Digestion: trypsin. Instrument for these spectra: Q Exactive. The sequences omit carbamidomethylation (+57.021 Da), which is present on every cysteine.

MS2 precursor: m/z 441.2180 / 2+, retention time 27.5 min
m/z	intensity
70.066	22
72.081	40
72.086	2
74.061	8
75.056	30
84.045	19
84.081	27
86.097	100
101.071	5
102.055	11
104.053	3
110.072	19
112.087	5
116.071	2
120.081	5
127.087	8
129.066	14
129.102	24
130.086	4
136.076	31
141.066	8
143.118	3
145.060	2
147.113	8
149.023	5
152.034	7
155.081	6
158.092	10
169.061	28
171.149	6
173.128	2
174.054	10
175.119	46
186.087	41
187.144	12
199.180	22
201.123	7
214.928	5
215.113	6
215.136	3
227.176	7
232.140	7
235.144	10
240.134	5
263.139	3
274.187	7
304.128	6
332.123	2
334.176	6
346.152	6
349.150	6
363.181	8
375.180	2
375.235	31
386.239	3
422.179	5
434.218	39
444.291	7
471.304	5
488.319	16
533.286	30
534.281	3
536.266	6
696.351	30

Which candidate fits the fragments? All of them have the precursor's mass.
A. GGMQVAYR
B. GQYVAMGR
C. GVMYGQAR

The answer is B.

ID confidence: 0.99
Peak assignments: 175.12 (y1); 186.09 (b2); 72.08 (imm. V); 434.22 (y4); 136.08 (imm. Y); 533.29 (y5); 696.35 (y6); 169.06 (b2-NH3); 84.05 (imm. Q-NH3); 158.09 (a2); 363.18 (y3); 232.14 (y2); 215.11 (y2-NH3); 334.18 (internal YVA); 349.15 (b3); 346.15 (y3-NH3); 101.07 (imm. Q); 112.09 (imm. R-NH3); 104.05 (imm. M); 332.12 (b3-NH3)